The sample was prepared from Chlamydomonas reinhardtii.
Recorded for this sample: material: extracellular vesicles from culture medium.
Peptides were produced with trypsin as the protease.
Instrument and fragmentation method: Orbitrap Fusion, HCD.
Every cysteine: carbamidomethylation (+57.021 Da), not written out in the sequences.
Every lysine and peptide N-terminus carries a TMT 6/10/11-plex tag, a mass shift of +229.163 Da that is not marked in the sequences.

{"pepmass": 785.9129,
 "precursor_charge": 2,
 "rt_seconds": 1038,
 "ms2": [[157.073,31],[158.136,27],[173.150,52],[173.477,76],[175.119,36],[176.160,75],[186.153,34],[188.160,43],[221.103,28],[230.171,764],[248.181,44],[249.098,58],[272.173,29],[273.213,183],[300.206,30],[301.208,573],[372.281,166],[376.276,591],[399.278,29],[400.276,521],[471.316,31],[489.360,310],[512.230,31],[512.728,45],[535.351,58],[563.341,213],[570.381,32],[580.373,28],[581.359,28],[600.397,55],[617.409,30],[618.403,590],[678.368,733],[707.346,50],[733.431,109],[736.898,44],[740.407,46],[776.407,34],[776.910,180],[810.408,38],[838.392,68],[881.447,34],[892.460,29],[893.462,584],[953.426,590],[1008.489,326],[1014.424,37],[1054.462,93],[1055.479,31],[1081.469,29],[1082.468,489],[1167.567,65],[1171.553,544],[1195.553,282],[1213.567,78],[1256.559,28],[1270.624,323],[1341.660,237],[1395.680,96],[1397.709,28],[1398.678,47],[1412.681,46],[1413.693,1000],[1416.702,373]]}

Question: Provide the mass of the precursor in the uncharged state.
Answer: 1569.811 Da, found by subtracting 1.00728 from the m/z and multiplying the difference by 2.

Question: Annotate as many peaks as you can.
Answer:
m/z 230.17: cleaved tag
m/z 273.21: a_1+
m/z 301.21: b_1+
m/z 372.28: a_2+
m/z 376.28: y_1+
m/z 400.28: b_2+
m/z 489.36: y_2+
m/z 563.34: b_3+
m/z 600.40: y_3-H2O+
m/z 618.40: y_3+
m/z 678.37: b_4+
m/z 733.43: y_4+
m/z 776.91: prec-H2O++
m/z 810.41: a_5+
m/z 838.39: b_5+
m/z 893.46: y_5+
m/z 953.43: b_6+
m/z 1008.49: y_6+
m/z 1082.47: b_7+
m/z 1171.55: y_7+
m/z 1195.55: b_8+
m/z 1270.62: y_8+

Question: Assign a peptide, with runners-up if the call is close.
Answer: AVYDCDEIK
ID confidence: very high

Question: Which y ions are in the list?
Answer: y1, y2, y3, y4, y5, y6, y7 and y8.

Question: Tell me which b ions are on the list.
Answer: b1, b2, b3, b4, b5, b6, b7 and b8.

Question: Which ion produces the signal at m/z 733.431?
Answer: m/z 733.431 is y_4+: the last 4 residues (DEIK), charge 1+.